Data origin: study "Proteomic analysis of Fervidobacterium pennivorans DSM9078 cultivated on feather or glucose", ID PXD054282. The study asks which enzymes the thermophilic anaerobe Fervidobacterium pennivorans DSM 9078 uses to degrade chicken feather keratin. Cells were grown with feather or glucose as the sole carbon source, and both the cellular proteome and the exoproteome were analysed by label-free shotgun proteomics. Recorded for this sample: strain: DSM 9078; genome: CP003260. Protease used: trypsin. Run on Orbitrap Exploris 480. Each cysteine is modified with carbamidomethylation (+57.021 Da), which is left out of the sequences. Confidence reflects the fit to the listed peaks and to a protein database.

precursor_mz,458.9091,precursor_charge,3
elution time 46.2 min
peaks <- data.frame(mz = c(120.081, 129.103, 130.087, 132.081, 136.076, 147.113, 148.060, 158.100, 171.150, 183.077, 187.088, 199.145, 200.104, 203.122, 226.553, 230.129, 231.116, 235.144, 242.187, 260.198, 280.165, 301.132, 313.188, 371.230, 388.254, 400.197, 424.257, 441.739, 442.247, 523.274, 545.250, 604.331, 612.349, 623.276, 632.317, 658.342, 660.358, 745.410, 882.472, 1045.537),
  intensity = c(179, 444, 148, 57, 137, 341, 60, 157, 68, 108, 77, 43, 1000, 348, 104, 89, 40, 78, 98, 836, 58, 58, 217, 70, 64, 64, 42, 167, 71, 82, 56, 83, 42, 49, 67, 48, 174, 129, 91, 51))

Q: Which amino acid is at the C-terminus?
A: Lysine (K).

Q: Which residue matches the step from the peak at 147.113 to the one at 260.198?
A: The gap is 113.085, which matches leucine or isoleucine (L/I), residue mass 113.084.

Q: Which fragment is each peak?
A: {"y2": 260.198, "y1-H2O": 129.103, "a2": 203.122, "y1": 147.113, "y7(2+)": 441.739, "y1-NH3": 130.087, "immonium Y": 136.076, "y6": 745.410, "y2-H2O": 242.187, "y7": 882.472, "y8(2+)": 523.274, "y3-H2O": 371.230, "internal VV-CO": 171.150, "internal VYH": 400.197, "internal YH": 301.132, "y8": 1045.537, "internal VV": 199.145, "b2": 231.116}

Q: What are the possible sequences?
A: MVVYHLNEEIK (confident)

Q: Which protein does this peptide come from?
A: Uncharacterized protein (Ferpe_1697, H9UE11), residues 131 to 141.

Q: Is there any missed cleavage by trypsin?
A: Zero missed sites.

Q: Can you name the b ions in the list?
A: b2.

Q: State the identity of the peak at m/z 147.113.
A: Peak at m/z 147.113, assigned y1: the last residue (K), charge 1+.